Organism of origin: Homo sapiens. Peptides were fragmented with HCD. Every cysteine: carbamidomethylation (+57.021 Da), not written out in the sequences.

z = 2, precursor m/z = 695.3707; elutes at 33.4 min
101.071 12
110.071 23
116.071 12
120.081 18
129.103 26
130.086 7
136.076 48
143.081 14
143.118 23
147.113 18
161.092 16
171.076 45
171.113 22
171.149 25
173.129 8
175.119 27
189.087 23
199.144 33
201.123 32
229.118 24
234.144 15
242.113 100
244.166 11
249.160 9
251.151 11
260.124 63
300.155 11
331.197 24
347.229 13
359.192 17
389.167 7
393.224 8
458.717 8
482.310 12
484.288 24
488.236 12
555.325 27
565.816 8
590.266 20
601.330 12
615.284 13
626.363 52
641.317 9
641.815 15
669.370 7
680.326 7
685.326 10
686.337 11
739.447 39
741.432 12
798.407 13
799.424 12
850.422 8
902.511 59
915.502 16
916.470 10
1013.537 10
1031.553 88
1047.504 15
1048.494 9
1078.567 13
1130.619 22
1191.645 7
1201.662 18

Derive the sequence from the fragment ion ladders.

The uncharged mass of the precursor at m/z 695.3707 (2+) is 1388.727 Da.

From a start of water plus a proton (19.018), the y ions read from the C-terminal end:
y1 147.113: +128.095 = K
y2 234.144: +87.031 = S
y3 347.229: +113.085 = L/I
y4 484.288: +137.059 = H
y5 555.325: +71.037 = A
y6 626.363: +71.038 = A
y7 739.447: +113.084 = L/I
y8 902.511: +163.064 = Y
y9 1031.553: +129.042 = E
y10 1130.619: +99.066 = V
y11 1201.662: +71.043 = A
From the end of the y ladder to the whole peptide (MH+): 188.07 = a mass that would fit G + M, or S + T

b series, read from the N-terminus, starting from a proton (1.007):
b2 189.087: +188.080 = a mass that would fit G + M, or S + T
b3 260.124: +71.037 = A
b4 359.192: +99.068 = V
b5 488.236: +129.044 = E

Putting the steps together: [188.080]AVEYLAAHLSK. This is not a full sequence. L is written for L/I.

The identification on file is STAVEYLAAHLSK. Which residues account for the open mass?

188.080: ST, 188.080 by calculation
Its calculated mass is 1388.730 Da, and the precursor gives 1388.727.

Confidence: almost certain
Interpreted peaks: {"110.071": "imm. H", "129.103": "y1-18", "130.086": "y1-17", "136.076": "imm. Y", "143.081": "internal-AA", "143.118": "internal-AV-28", "147.113": "y1", "161.092": "a2", "171.076": "b2-18", "171.113": "internal-AV", "173.129": "internal-LS-28", "189.087": "b2", "201.123": "internal-LS", "229.118": "internal-VE", "234.144": "y2", "242.113": "b3-18", "251.151": "internal-HL", "260.124": "b3", "300.155": "internal-AVE", "331.197": "a4", "347.229": "y3", "359.192": "b4", "393.224": "internal-LAAH", "484.288": "y4", "488.236": "b5", "555.325": "y5", "565.816": "y10^2", "601.330": "y11^2", "626.363": "y6", "739.447": "y7", "902.511": "y8", "1013.537": "y9-18", "1031.553": "y9", "1130.619": "y10", "1201.662": "y11"}